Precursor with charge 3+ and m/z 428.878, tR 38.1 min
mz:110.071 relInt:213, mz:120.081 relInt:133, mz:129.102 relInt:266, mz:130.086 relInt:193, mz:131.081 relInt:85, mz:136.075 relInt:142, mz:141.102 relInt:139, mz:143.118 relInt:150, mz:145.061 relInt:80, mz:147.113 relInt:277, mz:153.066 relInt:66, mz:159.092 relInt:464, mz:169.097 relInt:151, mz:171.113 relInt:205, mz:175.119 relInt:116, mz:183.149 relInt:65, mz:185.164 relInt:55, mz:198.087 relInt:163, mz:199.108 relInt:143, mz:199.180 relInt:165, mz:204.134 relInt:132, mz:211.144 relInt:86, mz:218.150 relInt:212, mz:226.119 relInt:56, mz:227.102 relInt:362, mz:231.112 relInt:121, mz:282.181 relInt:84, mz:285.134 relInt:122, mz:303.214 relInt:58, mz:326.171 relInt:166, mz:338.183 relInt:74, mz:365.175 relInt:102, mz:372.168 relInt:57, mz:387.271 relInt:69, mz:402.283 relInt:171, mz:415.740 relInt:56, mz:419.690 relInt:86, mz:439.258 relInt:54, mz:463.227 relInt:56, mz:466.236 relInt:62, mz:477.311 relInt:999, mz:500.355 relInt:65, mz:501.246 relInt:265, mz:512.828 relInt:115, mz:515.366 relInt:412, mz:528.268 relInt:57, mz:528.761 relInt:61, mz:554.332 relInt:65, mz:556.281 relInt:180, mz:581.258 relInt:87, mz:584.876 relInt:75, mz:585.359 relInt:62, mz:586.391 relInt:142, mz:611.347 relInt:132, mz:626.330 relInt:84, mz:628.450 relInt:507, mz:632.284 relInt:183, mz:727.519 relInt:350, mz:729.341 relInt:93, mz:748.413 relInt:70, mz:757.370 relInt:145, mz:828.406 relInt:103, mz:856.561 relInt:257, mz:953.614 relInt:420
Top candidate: FHSLAPMYYR
Confidence: 99%
Modifications: none
Calculated monoisotopic mass: 1283.6121 Da
Bond coverage: 7 of 9
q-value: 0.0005
Neutral mass: 1283.612 Da
Order not shown by the fragments: F1-H2, L4-A5
Peak labels:
y(3)	501.25
immonium H	110.07
y(4)	632.28
immonium Y	136.08
immonium F	120.08
b(2)	285.13
y(1)	175.12
y(5)^2	365.18
y(5)	729.34
y(2)	338.18
b(3)	372.17
Likely co-fragmented peptide: LGSAPEVLLVRK, 3+, precursor 427.93. Ions: y(1) 147.11, b(2) 171.11, y(2) 303.21, y(3) 402.28, y(4) 515.37, y(5) 628.45, y(6) 727.52, y(7) 856.56, y(8) 953.61

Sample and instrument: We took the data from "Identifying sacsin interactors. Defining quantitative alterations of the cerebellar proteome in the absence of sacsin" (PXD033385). The study's record names Homo sapiens and Mus musculus. Sample conditions: strain: C57BL/6; material: cerebellum; genotype: wild type; extract: whole tissue lysate (8 M urea); method: Orbitrap Exploris 480. Cleaved with trypsin. Precursors were fragmented using HCD.